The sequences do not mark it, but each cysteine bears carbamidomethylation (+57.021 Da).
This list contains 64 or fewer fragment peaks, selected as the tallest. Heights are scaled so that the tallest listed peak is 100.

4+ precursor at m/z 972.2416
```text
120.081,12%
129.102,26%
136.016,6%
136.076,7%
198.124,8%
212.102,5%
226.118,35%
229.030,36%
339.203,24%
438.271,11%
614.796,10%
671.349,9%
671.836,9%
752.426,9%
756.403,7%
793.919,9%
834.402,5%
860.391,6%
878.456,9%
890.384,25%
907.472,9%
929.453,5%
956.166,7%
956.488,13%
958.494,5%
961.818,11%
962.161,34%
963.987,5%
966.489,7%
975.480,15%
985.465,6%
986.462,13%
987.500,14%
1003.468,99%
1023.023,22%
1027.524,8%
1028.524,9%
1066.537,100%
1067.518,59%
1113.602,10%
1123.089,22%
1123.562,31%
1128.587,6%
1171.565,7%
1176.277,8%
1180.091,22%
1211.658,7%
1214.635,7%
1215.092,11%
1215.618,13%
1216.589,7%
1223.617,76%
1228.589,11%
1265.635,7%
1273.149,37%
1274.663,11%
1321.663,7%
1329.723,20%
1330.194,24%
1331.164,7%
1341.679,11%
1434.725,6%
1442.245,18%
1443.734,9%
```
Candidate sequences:
#1 KEGTDSSQGIPQLVSNISACQVIAEAVRTTLGPRGMD	0.90
Molecular formula: C161H273N49O58S2
Calculated monoisotopic mass: 3884.9361 Da
Error: +0.3 ppm
Matched intensity: 58%
Protein match: T-complex protein 1 subunit eta (CCT7, Q99832)
Order not fixed by the main ion series: K1-G9, P11-Q12, Q21-V22, I23-D37
Assignments:
198.124 int PQ-CO
226.118 int PQ
339.203 int IPQ
438.271 int PQLV
614.796 b12^2
671.349 b13^2
793.919 y15^2
890.384 b9
907.472 y17^2
929.453 y9-H2O
961.818 y27^3
975.480 a10
985.465 b10-H2O
986.462 b10-NH3
987.500 y18^2
1003.468 b10
1023.023 y19^2
1066.537 y20^2
1123.089 y21^2
1171.565 y22-NH3^2
1180.091 y22^2
1215.092 y23-NH3^2
1223.617 y23^2
1228.589 b12
1273.149 y24^2
1341.679 b13
1442.245 y27^2

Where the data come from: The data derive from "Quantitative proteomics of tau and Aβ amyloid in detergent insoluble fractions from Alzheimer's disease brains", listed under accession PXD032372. Organism(s): Homo sapiens. Recorded for this sample: material: frontal cortex; clinical group: Alzheimer's disease. The protease used was Lys-N. The spectra come from Orbitrap Eclipse, and fragmentation was by HCD.